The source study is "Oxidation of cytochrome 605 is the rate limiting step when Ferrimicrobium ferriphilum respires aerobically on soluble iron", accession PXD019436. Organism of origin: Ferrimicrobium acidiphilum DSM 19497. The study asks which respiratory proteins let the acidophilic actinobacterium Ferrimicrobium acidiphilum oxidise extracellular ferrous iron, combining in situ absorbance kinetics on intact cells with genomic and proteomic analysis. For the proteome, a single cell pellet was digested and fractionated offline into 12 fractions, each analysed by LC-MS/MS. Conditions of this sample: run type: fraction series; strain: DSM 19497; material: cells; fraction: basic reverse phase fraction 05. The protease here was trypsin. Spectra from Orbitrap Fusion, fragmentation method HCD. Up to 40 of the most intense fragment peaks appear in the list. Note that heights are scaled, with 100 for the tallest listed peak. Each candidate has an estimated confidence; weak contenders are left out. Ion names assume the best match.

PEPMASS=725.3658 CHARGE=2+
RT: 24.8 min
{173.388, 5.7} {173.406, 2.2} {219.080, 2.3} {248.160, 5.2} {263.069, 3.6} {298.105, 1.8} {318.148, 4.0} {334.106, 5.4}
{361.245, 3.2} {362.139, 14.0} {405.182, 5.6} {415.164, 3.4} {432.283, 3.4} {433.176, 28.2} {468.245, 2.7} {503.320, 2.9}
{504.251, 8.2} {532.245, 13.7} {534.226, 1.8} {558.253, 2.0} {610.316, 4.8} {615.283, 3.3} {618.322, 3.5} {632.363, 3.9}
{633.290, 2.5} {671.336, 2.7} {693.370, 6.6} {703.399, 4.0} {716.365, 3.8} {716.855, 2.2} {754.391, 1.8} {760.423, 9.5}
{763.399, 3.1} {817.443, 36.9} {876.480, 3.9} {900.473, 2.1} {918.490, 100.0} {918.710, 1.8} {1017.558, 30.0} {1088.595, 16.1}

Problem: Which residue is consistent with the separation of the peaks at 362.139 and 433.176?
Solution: With a residue mass of 71.037, alanine (A) matches the gap of 71.037.

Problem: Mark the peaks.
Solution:
ion	m/z
y2	248.160
y3	361.245
y4	432.283
y5	503.320
y6	632.363
y7	703.399
y8	760.423
y9	817.443
y10	918.490
y11	1017.558
y12	1088.595
y13^2	618.322
b3	362.139
b4	433.176
b5	532.245
b6	633.290
y10-H2O	900.473
b4-H2O	415.164
b5-CH4SO	468.245
b6-H2O	615.283
a4	405.182
a5	504.251
p-CH4SO^2	693.370
p-H2O^2	716.365
p-NH3^2	716.855
M(ox)A internal	219.080
DM(ox) internal	263.069
M(ox)AV internal	318.148
DM(ox)A internal	334.106

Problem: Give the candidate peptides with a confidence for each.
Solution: {"VDM(ox)AVTGGAEAAITK": "99%"}

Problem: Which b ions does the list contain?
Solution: b3, b4, b5 and b6.